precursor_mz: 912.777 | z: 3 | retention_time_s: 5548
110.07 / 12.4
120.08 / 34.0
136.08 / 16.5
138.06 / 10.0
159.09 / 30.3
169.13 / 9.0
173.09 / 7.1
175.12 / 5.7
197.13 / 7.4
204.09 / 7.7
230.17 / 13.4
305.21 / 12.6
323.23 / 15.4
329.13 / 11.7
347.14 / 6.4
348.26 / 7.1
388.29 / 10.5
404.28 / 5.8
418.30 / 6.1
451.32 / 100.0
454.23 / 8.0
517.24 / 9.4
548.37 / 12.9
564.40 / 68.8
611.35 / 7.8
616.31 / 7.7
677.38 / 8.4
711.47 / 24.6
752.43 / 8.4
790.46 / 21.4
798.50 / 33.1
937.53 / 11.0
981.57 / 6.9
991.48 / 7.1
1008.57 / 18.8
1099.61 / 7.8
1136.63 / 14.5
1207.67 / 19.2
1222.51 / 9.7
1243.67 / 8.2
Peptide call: VSC[+57.0215]LGVTDDGM[+15.9949]AVATGSWDSFLK[+304.2071] (90%)
Modifications: carbamidomethylation on C3, oxidation on M11 and a TMTpro tag on K23; Formula: C112[13C]7H187N27[15N]2O40S2; Calculated monoisotopic mass: 2735.3107 Da; Explained intensity: 58%; Bond coverage: 10 of 22
Assignments: imm. F 120.08, imm. W 159.09, int. AT 173.09, whole tag 305.21, b3-H2O 329.13, b3 347.14, y1 451.32, b5 517.24, y2 564.40, b6 616.31, y3 711.47, y4 798.50, y6 1099.61, b12 1222.51, y8 1243.67

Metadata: Sample organism: Rattus norvegicus. Sample conditions: material: hippocampus; time: young adult (8 weeks old at start); tmt mix: ethanol gavage and water gavage rats; fraction: 23. Cleavage enzyme: trypsin. The measurements were made on Q Exactive HF.